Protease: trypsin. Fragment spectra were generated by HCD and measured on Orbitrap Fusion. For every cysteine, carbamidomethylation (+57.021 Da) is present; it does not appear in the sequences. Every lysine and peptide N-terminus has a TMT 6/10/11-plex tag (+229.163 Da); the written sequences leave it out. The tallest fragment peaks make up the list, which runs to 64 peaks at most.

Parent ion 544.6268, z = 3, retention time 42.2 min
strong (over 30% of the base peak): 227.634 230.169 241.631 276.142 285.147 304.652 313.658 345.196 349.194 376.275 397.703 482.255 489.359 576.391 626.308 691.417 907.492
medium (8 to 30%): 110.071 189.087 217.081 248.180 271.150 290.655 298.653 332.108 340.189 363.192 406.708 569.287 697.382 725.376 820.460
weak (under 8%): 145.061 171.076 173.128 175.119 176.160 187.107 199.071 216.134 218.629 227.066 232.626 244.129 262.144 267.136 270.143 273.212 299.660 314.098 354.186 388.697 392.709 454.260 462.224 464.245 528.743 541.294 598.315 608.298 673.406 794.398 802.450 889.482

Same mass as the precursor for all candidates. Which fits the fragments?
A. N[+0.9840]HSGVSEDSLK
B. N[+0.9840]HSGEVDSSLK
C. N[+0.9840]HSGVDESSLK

A, that is, N[+0.9840]HSGVSEDSLK. For the b and y ions, the match counts are 17 for A, 11 for B and 14 for C.

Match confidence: confident, 99%
Fragment matches: 110.071 (imm H), 145.061 (internal SG), 187.107 (internal VS), 189.087 (internal SE-CO), 199.071 (internal SE-H2O), 217.081 (internal SE), 230.169 (intact tag), 232.626 (b2-H2O++), 241.631 (b2++), 244.129 (internal SGV), 276.142 (b3-H2O++), 285.147 (b3++), 304.652 (b4-H2O++), 313.658 (b4++), 314.098 (internal SED-H2O), 332.108 (internal SED), 345.196 (b1), 354.186 (b5-H2O++), 363.192 (b5++), 376.275 (y1), 397.703 (b6-H2O++), 406.708 (b6++), 454.260 (a2), 462.224 (b7-H2O++), 464.245 (b2-H2O), 482.255 (b2), 489.359 (y2), 528.743 (b8++), 541.294 (a3), 569.287 (b3), 576.391 (y3), 598.315 (a4), 608.298 (b4-H2O), 626.308 (b4), 673.406 (y4-H2O), 691.417 (y4), 697.382 (a5), 725.376 (b5), 794.398 (b6-H2O), 802.450 (y5-H2O), 820.460 (y5), 889.482 (y6-H2O), 907.492 (y6)